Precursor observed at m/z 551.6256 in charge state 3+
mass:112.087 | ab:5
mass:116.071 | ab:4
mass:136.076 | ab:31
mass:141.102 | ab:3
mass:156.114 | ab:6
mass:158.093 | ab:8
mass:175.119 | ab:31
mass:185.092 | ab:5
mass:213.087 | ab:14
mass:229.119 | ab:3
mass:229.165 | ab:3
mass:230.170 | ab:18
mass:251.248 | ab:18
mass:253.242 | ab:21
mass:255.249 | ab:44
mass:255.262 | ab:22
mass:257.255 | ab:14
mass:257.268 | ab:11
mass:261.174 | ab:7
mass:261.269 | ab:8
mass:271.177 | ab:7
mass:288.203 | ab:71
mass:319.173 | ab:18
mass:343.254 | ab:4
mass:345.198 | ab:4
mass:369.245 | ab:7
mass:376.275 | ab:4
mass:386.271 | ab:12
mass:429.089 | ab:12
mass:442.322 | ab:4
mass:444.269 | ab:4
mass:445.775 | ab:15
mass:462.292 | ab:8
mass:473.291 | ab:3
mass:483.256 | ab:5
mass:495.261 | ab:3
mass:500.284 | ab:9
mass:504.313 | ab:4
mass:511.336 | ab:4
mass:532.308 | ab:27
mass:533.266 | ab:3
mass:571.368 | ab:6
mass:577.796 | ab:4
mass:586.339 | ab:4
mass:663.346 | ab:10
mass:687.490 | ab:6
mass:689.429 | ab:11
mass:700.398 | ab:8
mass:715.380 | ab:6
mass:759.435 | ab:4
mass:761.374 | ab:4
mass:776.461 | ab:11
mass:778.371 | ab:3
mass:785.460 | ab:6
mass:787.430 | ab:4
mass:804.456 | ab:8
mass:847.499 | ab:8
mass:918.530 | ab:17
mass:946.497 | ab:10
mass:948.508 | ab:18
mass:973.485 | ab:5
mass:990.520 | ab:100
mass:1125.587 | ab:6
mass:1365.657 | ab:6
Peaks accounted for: y1 175.119, y2 288.203, y4 500.284, y5 663.346, y6 778.371, b1 386.271, b5 804.456, b7 990.520, b10 1365.657, y1-NH3 158.093, y2-NH3 271.177, y4-NH3 483.256, b2-NH3 532.308, b4-NH3 700.398, b5-NH3 787.430, b7-NH3 973.485, a5 776.461, internal PD-CO 185.092, internal PD 213.087, internal DL 229.119, immonium R-NH3 112.087, immonium Y 136.076, whole tag 230.170
Call: [TMT6plex]-RYPASADYPDLR - 99%
Mass error: +1.7 ppm
Intensity explained: 52%

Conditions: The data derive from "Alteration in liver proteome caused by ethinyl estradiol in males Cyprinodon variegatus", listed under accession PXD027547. Sample species: Cyprinodon variegatus. Sample details: run type: fraction series; material: liver; sex: male; TMT mix: 5 ethinyl estradiol 100 ng/L pools and 5 solvent control (DMSO) pools; time: 7 days exposure. The digesting enzyme was trypsin. The mass spectrometer was LTQ Orbitrap Elite.